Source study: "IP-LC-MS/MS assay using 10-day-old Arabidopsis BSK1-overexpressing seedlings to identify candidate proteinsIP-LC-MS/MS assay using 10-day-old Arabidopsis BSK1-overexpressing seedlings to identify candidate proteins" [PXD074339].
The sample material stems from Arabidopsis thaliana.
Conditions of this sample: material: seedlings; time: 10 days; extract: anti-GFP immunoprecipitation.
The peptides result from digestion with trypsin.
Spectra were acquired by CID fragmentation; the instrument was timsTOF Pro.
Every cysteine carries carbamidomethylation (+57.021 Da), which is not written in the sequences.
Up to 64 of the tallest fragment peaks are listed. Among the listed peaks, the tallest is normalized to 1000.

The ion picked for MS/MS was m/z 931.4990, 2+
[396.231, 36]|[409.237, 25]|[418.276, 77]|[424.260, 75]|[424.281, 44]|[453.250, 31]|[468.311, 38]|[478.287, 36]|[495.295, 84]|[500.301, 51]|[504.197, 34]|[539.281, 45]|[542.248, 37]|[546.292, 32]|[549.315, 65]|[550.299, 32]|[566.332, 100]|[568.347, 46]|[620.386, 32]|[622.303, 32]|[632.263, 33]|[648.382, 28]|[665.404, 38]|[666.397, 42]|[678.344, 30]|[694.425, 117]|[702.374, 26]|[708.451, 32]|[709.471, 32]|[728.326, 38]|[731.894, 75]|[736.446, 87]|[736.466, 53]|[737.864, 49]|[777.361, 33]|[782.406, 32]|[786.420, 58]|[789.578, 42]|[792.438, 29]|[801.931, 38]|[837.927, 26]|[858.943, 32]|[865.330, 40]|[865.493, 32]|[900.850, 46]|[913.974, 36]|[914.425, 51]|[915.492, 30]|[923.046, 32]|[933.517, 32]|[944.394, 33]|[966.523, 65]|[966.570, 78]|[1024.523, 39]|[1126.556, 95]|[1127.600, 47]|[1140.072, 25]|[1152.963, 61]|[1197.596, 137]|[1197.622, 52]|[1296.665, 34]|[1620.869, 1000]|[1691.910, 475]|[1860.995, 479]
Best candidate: GIAPNIVACNASLYSLAK
Assignment confidence: good
Close rivals: none
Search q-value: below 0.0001
Measured neutral mass: 1860.983 Da
Assigned peaks: 1620.869 = y15; 1691.910 = y16; 1197.596 = y11; 694.425 = y6; 566.332 = b6; 1126.556 = y10; 736.446 = b8; 495.295 = internal PNIVA; 418.276 = y4; 424.260 = internal PNIV; 966.523 = y9; 549.315 = b6-NH3; 665.404 = b7; 801.931 = y15-H2O²⁺; 1296.665 = y12; 708.451 = a8; 453.250 = b5; 648.382 = b7-NH3; 837.927 = y16-NH3²⁺